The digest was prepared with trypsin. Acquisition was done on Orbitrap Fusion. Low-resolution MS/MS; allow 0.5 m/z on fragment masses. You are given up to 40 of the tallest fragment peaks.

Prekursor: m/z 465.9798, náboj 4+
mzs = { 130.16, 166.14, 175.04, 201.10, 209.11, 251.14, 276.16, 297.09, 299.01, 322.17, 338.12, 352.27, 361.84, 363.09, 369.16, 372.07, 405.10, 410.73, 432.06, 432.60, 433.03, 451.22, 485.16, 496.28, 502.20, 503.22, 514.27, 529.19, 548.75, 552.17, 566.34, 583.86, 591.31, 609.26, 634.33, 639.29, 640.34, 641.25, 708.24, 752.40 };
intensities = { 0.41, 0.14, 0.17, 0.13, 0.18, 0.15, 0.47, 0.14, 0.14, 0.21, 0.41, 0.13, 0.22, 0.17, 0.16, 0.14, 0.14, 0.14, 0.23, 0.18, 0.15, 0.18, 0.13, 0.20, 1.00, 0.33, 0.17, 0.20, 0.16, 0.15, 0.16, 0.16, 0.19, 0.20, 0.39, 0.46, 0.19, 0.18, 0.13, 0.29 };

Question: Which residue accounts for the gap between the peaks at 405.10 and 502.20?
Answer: Difference 97.10, in line with proline (P) (residue mass 97.05).

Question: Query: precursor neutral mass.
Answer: Multiplying (m/z − 1.00728) by 4 gives a neutral mass of 1859.890 Da.

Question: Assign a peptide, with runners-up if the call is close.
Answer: LAHEWTNQEIHPETR (secure, 99%)

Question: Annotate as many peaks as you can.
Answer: y1 +R 175.04; y2 +T 276.16; y3 +E 405.10; y4 +P 502.20; y5 +H 639.29; y6 +I 752.40; b3 +LAH 322.17; b4 +E 451.22; a5 609.26; y4 M+1 503.22; y5 M+1 640.34

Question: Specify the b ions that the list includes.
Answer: b3 and b4.

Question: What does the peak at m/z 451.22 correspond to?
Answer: m/z: 451.22 | Ion: b4 | Description: the first 4 residues (LAHE), charge 1+

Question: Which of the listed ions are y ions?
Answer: y1, y2, y3, y4, y5 and y6.

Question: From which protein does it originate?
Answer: Metallophosphoesterase (Tery_4611, Q10VY9), residues 89 to 103.